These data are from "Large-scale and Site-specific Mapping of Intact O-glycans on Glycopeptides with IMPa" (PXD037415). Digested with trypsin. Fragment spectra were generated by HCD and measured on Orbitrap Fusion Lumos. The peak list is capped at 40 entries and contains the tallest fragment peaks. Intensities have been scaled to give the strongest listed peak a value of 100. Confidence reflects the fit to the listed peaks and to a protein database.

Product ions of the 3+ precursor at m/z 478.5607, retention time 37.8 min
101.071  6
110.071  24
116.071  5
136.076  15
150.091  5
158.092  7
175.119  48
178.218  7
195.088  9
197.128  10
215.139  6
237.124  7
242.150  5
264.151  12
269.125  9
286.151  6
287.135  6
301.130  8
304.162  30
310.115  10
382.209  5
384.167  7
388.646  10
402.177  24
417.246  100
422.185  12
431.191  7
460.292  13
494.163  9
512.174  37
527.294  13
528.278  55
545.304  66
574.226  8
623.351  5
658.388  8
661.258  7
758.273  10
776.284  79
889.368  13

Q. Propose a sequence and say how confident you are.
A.
- TYHGDSDLQLER | firm

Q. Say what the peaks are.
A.
* 101.071 = Q immonium
* 110.071 = H immonium
* 136.076 = Y immonium
* 158.092 = y1-NH3
* 175.119 = y1
* 195.088 = int HG
* 237.124 = a2
* 242.150 = int LQ
* 264.151 = y4-H2O++
* 286.151 = y2-H2O
* 287.135 = y2-NH3
* 301.130 = int YH
* 304.162 = y2
* 310.115 = int HGD
* 384.167 = b3-H2O
* 388.646 = b7++
* 402.177 = b3
* 417.246 = y3
* 527.294 = y4-H2O
* 528.278 = y4-NH3
* 545.304 = y4
* 574.226 = b5
* 658.388 = y5
* 661.258 = b6
* 758.273 = b7-H2O
* 776.284 = b7
* 889.368 = b8